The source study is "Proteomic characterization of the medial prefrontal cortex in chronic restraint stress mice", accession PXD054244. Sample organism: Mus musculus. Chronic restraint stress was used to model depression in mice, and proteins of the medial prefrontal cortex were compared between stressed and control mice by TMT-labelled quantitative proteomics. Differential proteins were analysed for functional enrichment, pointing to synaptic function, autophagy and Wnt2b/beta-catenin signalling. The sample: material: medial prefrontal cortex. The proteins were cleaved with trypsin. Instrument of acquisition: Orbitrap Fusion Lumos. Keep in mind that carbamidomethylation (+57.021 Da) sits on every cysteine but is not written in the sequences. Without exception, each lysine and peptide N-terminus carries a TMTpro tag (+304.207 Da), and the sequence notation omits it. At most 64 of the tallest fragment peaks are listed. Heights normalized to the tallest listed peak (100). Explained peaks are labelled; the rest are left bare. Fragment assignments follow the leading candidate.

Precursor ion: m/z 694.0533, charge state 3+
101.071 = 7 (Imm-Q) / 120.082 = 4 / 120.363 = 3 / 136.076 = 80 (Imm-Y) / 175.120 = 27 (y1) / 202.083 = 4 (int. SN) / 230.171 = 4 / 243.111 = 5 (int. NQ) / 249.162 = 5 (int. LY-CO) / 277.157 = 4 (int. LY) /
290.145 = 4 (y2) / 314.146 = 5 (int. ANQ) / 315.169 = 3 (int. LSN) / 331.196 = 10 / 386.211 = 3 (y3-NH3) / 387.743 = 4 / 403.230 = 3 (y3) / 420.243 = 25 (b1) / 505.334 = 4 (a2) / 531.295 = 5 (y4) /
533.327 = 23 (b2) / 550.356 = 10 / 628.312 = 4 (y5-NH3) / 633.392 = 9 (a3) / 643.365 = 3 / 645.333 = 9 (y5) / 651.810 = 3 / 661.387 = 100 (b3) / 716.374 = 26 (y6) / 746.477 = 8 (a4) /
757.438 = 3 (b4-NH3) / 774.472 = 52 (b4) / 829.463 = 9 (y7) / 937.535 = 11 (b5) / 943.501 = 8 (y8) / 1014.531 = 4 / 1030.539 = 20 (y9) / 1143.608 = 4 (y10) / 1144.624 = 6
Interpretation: DLQLYLSNLANQIDR
Confidence in the match: 99%
Mass error: +4.6 ppm
Cleavages seen: 14 of 14
Protein match: Neuron navigator 1 (Nav1, Q8CH77)
Protein positions: 1598-1612
Residues whose order the peaks leave open: none